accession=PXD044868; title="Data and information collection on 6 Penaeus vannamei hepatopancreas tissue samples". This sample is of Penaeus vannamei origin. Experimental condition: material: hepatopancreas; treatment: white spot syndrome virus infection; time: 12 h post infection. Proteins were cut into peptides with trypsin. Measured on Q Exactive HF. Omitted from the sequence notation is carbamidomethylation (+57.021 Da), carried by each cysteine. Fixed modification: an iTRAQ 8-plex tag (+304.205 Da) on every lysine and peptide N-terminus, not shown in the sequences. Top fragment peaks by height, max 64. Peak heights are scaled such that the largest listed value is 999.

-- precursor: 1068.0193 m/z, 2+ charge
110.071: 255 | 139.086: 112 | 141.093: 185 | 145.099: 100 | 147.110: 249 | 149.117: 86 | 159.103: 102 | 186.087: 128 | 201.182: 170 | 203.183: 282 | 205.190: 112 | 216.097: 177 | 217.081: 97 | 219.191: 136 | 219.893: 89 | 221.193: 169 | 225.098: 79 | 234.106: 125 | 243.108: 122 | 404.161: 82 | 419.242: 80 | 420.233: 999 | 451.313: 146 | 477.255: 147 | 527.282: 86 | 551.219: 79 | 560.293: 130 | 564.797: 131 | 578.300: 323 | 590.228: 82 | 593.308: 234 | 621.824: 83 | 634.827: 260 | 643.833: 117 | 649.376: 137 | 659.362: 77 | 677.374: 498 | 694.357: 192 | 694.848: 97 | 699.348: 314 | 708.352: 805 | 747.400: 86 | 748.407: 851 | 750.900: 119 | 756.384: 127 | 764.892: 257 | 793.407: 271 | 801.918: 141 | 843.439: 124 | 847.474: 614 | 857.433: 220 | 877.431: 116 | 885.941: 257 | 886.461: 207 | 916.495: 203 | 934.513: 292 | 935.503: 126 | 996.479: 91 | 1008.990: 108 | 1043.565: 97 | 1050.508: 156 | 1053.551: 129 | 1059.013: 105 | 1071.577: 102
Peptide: DGTVAVSHGGTELGQGMNT
P(correct): 99%
PTMs: only the fixed ones; Formula: C80[13C]7H143N26[15N]O33S; Theoretical neutral mass: 2134.0268 Da; Precursor error: -1.3 ppm; Explained intensity: 70%; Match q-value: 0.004; Measured neutral mass: 2134.024 Da; Cleavage: one end was not made by the enzyme; Order not fixed by the main ion series: N18-T19
Labelled peaks:
234.106	y(2)
420.233	b(1)
477.255	b(2)
578.300	b(3)
677.374	b(4)
748.407	b(5)
847.474	b(6)
934.513	b(7)
1071.577	b(8)
564.797	b(9)++
593.308	b(10)++
643.833	b(11)++
708.352	b(12)++
764.892	b(13)++
793.407	b(14)++
857.433	b(15)++
885.941	b(16)++
216.097	y(2)-H2O
217.081	y(2)-NH3
404.161	y(4)-H2O
590.228	y(6)-NH3
560.293	b(3)-H2O
659.362	b(4)-H2O
916.495	b(7)-H2O
1053.551	b(8)-H2O
634.827	b(11)-H2O++
699.348	b(12)-H2O++
877.431	b(16)-NH3++
649.376	a(4)
1043.565	a(8)
1059.013	precursor-H2O++
186.087	int(GQ)
225.098	int(SH)
243.108	int(GQG)
110.071	imm H